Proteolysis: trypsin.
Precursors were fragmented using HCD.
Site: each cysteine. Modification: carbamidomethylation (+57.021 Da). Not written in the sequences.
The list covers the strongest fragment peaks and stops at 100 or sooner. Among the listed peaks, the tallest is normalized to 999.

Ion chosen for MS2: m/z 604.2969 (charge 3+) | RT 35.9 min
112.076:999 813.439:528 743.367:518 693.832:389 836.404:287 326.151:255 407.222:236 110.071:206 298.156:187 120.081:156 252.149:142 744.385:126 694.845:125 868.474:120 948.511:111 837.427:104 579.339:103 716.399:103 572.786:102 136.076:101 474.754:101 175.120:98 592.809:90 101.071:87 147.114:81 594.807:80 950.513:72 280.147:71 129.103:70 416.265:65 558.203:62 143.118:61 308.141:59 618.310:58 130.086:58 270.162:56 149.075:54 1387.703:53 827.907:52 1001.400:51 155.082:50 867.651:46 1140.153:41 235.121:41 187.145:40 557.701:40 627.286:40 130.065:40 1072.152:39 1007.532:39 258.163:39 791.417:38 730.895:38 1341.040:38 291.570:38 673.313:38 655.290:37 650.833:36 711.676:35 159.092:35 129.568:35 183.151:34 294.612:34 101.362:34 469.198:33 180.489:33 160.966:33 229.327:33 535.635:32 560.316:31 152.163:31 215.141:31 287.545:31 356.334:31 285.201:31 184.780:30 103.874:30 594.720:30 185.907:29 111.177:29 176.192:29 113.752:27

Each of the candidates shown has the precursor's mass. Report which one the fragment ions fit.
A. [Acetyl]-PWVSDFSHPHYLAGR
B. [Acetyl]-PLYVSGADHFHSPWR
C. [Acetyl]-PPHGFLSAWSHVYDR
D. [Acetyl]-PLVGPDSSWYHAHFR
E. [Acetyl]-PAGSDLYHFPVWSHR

Option A, [Acetyl]-PWVSDFSHPHYLAGR.

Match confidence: very strong
Fragment assignments: 110.071 (immonium H), 112.076 (a1), 120.081 (immonium F), 136.076 (immonium Y), 159.092 (immonium W), 175.120 (y1), 235.121 (internal HP), 298.156 (a2), 308.141 (b2-H2O), 326.151 (b2), 407.222 (y7^2), 416.265 (y4), 592.809 (y10^2), 627.286 (b5), 693.832 (y12^2), 743.367 (y13^2), 813.439 (y7), 827.907 (y14-NH3^2), 836.404 (y14^2), 950.513 (y8)